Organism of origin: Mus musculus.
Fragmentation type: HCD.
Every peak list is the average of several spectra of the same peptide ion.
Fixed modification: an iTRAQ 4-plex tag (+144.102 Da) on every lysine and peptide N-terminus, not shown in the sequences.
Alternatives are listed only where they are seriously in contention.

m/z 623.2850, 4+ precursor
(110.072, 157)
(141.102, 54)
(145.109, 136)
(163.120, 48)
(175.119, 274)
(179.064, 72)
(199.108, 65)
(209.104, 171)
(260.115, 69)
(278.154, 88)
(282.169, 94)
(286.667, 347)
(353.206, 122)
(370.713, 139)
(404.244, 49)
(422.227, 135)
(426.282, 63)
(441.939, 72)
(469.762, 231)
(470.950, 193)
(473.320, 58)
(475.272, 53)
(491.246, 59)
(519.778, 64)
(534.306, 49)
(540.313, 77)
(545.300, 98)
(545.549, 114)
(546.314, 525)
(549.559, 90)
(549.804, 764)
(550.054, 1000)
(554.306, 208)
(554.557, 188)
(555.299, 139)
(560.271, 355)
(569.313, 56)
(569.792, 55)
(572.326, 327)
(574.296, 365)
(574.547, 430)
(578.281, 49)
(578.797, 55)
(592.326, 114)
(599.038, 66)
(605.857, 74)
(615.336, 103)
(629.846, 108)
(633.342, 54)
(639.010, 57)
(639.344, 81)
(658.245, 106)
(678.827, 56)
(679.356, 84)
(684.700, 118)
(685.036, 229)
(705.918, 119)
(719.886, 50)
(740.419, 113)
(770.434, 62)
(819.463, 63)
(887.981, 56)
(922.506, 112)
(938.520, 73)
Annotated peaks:
175.119: y1
475.272: y4
572.326: y5
286.667: y5²⁺
740.419: y7
370.713: y7²⁺
938.520: y9
469.762: y9²⁺
605.857: y10²⁺
404.244: y10³⁺
441.939: y11³⁺
705.918: y12²⁺
470.950: y12³⁺
770.434: y13²⁺
546.314: y14³⁺
282.169: b1
353.206: b2
555.299: y5-NH3
278.154: y5-NH3²⁺
422.227: b3-H3PO4
473.320: int. SLK
110.072: imm. H
145.109: intact tag
Top candidate: HAS[Phospho]S[Phospho]S[Phospho]PESLKPTPAPGSRR
Certainty: very likely, 85%
Next best: HAS[Phospho]SS[Phospho]PES[Phospho]LKPTPAPGSRR - long shot, 5%
Elemental formula: C90[13C]6H163N30[15N]2O39P3
Share of listed intensity explained: 37%
From protein: Serine/arginine repetitive matrix protein 2 (Srrm2, Q8BTI8)
Residues: 431-449